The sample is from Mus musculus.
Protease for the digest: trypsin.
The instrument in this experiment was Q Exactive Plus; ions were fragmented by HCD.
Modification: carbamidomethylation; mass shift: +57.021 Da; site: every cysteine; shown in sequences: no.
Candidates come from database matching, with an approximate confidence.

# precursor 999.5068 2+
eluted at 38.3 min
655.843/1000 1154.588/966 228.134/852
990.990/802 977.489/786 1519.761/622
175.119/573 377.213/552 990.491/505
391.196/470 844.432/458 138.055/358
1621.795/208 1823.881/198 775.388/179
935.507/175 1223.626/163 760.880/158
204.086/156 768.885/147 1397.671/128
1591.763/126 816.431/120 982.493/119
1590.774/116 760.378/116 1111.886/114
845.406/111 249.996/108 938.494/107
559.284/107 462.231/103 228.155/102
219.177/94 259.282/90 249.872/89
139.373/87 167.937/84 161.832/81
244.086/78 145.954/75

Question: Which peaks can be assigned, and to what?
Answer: 175.119 y1 +R, 377.213 y3 +TT, 775.388 y7, 1154.588 y11, 655.843 y12^2+ +R, 768.885 y14^2+ +PE, 228.134 b2 +VQ, 391.196 b3 +Y, 462.231 b4 +A, 559.284 b5 +P, 844.432 b7 +ER, 1223.626 b11, 1621.795 b15, 1823.881 b17 +TT, 982.493 y9-H2O, 1519.761 y14-NH3, 760.378 y14-NH3^2+, 1590.774 y15-NH3, 816.431 a7, 990.491 prec-H2O^2+, 990.990 prec-NH3^2+, 760.880 y14-NH3^2+ isotope

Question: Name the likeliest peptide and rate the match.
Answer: VQYAPERPGPQPTAETTR
Assignment confidence: 99%

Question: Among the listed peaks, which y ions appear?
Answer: y1, y3, y7, y11, y12 and y14.